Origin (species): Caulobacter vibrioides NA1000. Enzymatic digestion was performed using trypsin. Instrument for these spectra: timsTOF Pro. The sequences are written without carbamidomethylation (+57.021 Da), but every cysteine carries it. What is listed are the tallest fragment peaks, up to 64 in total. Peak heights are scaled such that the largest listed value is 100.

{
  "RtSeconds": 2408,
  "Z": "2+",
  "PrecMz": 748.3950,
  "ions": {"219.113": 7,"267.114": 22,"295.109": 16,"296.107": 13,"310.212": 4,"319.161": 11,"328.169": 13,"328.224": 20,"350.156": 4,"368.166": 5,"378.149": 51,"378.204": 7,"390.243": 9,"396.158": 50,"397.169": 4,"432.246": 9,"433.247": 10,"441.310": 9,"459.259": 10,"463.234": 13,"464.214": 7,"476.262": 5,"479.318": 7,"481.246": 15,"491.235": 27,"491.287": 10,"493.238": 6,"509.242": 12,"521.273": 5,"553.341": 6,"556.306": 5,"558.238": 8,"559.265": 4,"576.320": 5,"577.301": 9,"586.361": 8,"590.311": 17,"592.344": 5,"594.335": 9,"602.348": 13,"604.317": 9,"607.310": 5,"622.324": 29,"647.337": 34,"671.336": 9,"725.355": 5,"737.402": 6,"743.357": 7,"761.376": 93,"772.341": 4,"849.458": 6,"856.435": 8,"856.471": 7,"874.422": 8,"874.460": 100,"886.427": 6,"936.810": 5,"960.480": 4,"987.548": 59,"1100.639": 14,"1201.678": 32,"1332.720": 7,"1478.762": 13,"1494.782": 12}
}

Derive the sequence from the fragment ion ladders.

Precursor m/z = 748.3950, charge = 2+, neutral mass = 1494.775 Da.

The y series is read from the C-terminus and starts from water plus a proton (19.018):
y(n) 319.161: +300.143 = an unread stretch
y(n) 432.246: +113.085 = L/I
y(n) 590.311: +158.065 = a mass that would fit A + S, or G + T
y(n) 647.337: +57.026 = G
y(n) 761.376: +114.039 = N
y(n) 874.460: +113.084 = L/I
y(n) 987.548: +113.088 = L/I
y(n) 1100.639: +113.091 = L/I
y(n) 1201.678: +101.039 = T
y(n) 1332.720: +131.042 = M
From: last y ion; to: whole peptide (MH+); difference: 163.06 = Y

b series (read from the N-terminus; start 1.007, a proton):
b2 295.109: +294.102 = a mass that would fit F + M(+15.99), or M + Y
b3 396.158: +101.049 = T
b4 509.242: +113.084 = L/I
b5 622.324: +113.082 = L/I
b7 849.458: +227.134 = a mass that would fit A + R, or L/I + N, or Q + V

Result: YMTLLLNG<gap 158.065>L<gap 300.143>, incomplete where a mass is shown. L is written for L/I.

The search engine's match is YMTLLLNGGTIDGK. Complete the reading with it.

GT accounts for the 158.065 gap (calc. 158.069).
DGK accounts for the 300.143 gap (calc. 300.143).
Total: 1494.775 Da calculated, 1494.775 Da from the precursor.

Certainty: 99%
Peak assignments:
267.114 → a(2)
295.109 → b(2)
310.212 → internal TLL-H2O
319.161 → y(3)
328.224 → internal TLL
368.166 → a(3)
378.149 → b(3)-H2O
396.158 → b(3)
432.246 → y(4)
481.246 → a(4)
491.235 → b(4)-H2O
509.242 → b(4)
590.311 → y(6)
592.344 → y(12)-H2O^2+
594.335 → a(5)
604.317 → b(5)-H2O
622.324 → b(5)
647.337 → y(7)
743.357 → y(8)-H2O
761.376 → y(8)
849.458 → b(7)
874.460 → y(9)
987.548 → y(10)
1100.639 → y(11)
1201.678 → y(12)
1332.720 → y(13)